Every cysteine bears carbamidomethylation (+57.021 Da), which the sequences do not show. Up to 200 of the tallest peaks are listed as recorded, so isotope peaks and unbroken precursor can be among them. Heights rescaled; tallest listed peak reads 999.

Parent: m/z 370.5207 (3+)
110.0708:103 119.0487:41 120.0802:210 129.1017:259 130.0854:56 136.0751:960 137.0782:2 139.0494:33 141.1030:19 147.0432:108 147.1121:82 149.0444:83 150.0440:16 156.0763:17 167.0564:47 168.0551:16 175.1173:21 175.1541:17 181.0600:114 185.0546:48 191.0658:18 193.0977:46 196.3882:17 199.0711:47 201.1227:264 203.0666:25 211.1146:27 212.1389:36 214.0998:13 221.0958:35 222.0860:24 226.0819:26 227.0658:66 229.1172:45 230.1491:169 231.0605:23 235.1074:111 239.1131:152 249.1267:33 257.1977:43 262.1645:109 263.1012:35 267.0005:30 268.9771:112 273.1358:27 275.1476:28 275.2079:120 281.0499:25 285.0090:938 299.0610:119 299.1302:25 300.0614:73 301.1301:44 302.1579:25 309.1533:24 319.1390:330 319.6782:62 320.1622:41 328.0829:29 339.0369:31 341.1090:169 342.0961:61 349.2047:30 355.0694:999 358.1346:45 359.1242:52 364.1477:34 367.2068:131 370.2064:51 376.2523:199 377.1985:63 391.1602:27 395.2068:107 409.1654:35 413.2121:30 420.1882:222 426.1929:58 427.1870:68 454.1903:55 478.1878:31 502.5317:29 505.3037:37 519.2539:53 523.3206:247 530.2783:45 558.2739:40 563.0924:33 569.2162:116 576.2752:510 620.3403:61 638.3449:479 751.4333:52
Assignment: QDDIDFTKK
Certainty: 99%
Mods: none; Formula: C48H76N12O18; Calculated mass: 1108.5401 Da; Matched intensity: 26%; Bond coverage: 6 of 8; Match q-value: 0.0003; Protein match: LP18708p (nocte, Q9W2U7); Organism: Drosophila melanogaster; Observed mass: 1108.540 Da; Order not fixed by the main ion series: Q1-D3
Ion assignments: y5 638.3449, y1-H2O 129.1017, y4 523.3206, Imm-F 120.0802, y3 376.2523, b3-H2O 341.1090, y2 275.2079, b5-H2O 569.2162, y4²⁺ 262.1645, y1 147.1121, b2-NH3 227.0658, y5²⁺ 319.6782, y5-H2O 620.3403, b3-NH3 342.0961, y1-NH3 130.0854, b4-H2O 454.1903, y6 751.4333, b3 359.1242, y2-H2O 257.1977, y4-H2O 505.3037, int DFT 364.1477, b2-H2O 226.0819

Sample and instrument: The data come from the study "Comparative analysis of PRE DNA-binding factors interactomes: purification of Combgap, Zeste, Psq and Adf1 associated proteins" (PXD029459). Organism of origin: Drosophila melanogaster. Experimental condition: strain: S2 cells; material: nuclear extract; extract: immunoprecipitation eluate. Protein cleavage by trypsin. Instrument | Orbitrap Fusion Lumos.